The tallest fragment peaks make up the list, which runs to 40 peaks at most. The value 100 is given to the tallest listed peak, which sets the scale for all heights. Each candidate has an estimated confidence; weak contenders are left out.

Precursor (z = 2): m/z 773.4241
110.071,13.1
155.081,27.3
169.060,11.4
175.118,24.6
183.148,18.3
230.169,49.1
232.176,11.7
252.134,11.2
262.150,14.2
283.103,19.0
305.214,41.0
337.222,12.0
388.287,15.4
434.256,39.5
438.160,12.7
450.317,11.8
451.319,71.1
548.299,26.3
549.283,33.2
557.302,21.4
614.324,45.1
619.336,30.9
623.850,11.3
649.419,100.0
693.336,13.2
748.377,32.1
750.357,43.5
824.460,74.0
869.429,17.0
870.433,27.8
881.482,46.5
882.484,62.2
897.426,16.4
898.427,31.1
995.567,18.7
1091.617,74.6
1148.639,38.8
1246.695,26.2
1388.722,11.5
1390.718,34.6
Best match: (+304.21)-EDGSGFPTK(+304.21)
Posterior probability: 99%
Other candidates: none in contention
Mods: a TMTpro tag on the N-terminus and a TMTpro tag on K9
Elemental formula: C56[13C]14H110N12[15N]4O22
Taxon: Mus musculus
Assigned peaks: 451.319 y1, 649.419 y3, 434.256 b1, 549.283 b2, 693.336 b4, 750.357 b5, 897.426 b6, 869.429 a6, 305.214 tag ion

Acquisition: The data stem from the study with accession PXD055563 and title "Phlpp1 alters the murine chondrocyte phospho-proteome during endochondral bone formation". Sample origin: Mus musculus. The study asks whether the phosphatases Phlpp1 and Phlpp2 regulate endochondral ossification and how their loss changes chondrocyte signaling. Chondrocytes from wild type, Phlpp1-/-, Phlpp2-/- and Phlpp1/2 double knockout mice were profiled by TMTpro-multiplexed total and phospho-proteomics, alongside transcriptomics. Recorded for this sample: material: chondrocytes; extract: total protein (unenriched); fraction: 11. The peptides come from proteins digested with trypsin. The spectra were recorded on Orbitrap Fusion Lumos.